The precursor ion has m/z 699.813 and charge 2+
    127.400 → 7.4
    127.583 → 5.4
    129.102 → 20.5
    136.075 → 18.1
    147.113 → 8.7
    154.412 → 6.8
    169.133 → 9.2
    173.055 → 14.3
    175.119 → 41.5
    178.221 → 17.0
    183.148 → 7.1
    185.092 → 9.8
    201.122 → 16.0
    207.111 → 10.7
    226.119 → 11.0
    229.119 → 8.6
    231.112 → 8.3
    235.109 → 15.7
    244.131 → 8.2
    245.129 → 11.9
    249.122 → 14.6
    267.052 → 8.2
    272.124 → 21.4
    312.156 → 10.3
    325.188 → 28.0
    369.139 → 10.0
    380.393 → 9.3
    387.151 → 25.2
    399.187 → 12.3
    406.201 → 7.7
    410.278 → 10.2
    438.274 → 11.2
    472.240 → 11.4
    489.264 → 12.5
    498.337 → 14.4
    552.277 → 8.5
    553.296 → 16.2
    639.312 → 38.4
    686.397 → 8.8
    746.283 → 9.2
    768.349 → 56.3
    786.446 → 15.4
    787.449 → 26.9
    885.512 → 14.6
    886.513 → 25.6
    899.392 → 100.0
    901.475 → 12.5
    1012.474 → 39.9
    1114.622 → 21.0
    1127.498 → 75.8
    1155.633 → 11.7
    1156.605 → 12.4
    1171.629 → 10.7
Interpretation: DGVDLMESYVDR
Conf.: high
Mods: none
Chemical formula: C58H91N15O23S
Backbone bonds with an ion: 8 of 11
Protein match: GATOR2 complex protein MIOS (MIOS, Q9NXC5)
Observed mass: 1397.611 Da
Fragment annotation:
y1 175.12
y4 552.28
y5 639.31
y6 768.35
y7 899.39
y8 1012.47
y9 1127.50
b2 173.06
b3 272.12
b4 387.15
b4-H2O 369.14
a3 244.13
int DL-CO 201.12
int DL 229.12
Y immonium 136.08

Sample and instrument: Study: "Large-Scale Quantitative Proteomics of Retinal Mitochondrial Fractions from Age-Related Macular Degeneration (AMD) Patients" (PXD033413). The analysed material came from Homo sapiens. Sample conditions: material: retinal pigment epithelium, organelle-enriched fraction; clinical group: no AMD (Minnesota Grading System stage 1). Enzyme: trypsin. Data were collected on Orbitrap Fusion Lumos.